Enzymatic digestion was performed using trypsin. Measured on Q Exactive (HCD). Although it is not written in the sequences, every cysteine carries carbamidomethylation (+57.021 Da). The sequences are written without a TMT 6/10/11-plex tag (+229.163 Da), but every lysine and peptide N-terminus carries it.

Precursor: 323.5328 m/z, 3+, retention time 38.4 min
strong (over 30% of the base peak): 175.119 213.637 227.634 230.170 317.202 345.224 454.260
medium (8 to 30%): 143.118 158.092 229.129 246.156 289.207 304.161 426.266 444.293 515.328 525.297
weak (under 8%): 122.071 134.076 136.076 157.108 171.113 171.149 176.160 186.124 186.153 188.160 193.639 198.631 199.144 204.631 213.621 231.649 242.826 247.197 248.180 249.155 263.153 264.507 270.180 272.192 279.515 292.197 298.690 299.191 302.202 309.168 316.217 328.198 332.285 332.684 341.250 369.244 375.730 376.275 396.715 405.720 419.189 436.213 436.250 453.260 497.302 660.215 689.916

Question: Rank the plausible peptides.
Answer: SHAVVAR
Est. probability: 99%

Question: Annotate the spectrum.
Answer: 175.119 [y1] | 345.224 [y3] | 454.260 [b2] | 230.170 [whole tag] | 227.634 [b2++] | 317.202 [b1] | 444.293 [y4] | 158.092 [y1-NH3] | 229.129 [y2-NH3] | 426.266 [a2] | 246.156 [y2] | 143.118 [internal-AV-CO] | 289.207 [a1] | 515.328 [y5] | 525.297 [b3] | 171.113 [internal-AV] | 328.198 [y3-NH3] | 436.250 [b2-H2O] | 199.144 [internal-VV] | 263.153 [b3++] | 171.149 [internal-VV-CO] | 497.302 [a3] | 270.180 [internal-AVV] | 157.108 [y1-H2O]

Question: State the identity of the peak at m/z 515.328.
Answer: mz=515.328; ion=y5; description=the last 5 residues (AVVAR), charge 1+

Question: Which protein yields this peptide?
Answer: Lactotransferrin (LTF, P02788), residues 271 to 277 (not unique: other genes encoding it, 1).

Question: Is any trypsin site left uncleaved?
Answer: The peptide contains none.

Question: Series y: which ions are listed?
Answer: y1, y2, y3, y4 and y5.